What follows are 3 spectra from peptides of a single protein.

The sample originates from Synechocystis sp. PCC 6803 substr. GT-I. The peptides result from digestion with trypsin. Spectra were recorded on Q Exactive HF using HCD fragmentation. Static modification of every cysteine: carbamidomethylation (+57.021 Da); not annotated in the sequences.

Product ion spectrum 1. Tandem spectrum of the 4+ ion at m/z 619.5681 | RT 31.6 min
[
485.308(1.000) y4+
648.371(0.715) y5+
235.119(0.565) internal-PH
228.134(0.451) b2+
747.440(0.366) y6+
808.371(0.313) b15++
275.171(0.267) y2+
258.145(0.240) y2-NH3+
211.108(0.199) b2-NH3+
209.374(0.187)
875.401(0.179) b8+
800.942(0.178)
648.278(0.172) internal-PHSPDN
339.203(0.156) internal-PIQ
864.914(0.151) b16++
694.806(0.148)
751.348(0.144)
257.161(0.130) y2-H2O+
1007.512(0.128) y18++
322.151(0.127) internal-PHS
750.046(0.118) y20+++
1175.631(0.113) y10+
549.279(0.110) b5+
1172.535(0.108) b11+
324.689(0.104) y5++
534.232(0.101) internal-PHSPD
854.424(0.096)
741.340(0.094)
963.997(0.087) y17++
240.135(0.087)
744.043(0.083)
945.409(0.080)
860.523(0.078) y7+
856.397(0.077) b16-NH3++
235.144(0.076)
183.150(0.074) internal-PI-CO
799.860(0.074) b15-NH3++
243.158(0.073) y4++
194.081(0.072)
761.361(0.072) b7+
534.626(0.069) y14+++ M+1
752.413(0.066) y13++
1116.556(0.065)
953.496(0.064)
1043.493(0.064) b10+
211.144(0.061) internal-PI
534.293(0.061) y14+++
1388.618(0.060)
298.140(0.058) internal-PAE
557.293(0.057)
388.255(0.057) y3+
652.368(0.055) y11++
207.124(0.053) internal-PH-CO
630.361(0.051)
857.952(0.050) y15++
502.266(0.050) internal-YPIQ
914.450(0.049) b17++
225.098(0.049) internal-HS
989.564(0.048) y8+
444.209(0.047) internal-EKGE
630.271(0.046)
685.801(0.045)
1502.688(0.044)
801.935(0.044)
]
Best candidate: VQPHSPDNPAEKGEEIVYPIQK
Confidence: almost certain

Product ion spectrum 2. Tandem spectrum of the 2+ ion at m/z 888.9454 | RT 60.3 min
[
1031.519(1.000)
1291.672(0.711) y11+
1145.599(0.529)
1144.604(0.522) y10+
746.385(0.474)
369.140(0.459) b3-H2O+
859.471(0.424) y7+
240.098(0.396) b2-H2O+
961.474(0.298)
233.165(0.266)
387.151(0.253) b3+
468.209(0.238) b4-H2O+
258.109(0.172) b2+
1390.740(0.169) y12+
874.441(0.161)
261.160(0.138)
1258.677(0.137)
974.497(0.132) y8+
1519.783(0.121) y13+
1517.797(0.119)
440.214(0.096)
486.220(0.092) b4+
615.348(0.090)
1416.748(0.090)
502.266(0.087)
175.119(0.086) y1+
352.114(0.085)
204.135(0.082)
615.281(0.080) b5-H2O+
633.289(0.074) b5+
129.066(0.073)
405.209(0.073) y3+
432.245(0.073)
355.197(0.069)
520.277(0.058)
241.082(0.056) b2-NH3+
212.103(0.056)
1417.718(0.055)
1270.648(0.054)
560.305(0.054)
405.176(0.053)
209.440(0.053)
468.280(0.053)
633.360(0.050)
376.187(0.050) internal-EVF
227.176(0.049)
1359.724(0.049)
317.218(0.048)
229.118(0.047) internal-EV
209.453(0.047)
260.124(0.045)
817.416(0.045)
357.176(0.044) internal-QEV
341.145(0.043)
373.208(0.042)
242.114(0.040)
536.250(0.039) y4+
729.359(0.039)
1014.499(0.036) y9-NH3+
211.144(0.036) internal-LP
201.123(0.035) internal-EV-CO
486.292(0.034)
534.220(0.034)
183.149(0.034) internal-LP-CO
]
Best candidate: EQEVFIGDLPLMTER
Confidence: almost certain
Another precursor seems to contribute: FITGTLLASGAWQDLGK (2+), giving 204.135 y2+ | 261.160 b2+ | 317.218 y3+ | 432.245 y4+ | 520.277 b5+ | 560.305 y5+ | 633.360 b6+ | 746.385 y6+ | 817.416 y7+ | 874.441 y8+ | 961.474 y9+ | 1145.599 y11+ | 1258.677 y12+ | 1359.724 y13+ | 1416.748 y14+ | 1517.797 y15+

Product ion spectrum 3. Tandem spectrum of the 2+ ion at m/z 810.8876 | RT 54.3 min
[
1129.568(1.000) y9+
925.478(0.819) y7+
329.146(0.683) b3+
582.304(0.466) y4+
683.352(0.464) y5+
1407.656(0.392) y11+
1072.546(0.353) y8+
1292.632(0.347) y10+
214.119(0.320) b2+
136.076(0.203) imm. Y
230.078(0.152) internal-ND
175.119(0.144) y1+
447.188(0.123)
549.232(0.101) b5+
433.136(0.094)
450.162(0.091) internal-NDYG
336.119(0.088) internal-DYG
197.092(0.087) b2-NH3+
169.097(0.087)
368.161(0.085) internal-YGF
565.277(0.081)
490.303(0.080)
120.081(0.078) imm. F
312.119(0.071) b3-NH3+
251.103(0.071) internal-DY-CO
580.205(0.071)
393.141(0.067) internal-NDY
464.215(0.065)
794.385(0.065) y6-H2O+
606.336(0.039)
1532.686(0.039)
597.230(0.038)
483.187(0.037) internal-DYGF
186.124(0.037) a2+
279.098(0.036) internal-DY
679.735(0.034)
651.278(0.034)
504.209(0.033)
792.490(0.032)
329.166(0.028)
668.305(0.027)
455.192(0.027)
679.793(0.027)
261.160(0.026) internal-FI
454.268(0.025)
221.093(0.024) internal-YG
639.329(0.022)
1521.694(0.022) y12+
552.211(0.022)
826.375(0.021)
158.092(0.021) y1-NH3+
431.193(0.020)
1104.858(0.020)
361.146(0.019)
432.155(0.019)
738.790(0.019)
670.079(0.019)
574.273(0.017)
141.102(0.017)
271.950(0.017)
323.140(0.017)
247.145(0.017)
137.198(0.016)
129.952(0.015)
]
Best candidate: VNDYGFIETPYFR
Confidence: almost certain

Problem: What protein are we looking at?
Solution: DNA-directed RNA polymerase subunit beta (rpoB, P77965).

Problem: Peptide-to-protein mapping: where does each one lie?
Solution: EQEVFIGDLPLMTER (93-107), VNDYGFIETPYFR (435-447), VQPHSPDNPAEKGEEIVYPIQK (590-611).

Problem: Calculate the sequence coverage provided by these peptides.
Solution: Covered residues: 50/1102 (5%).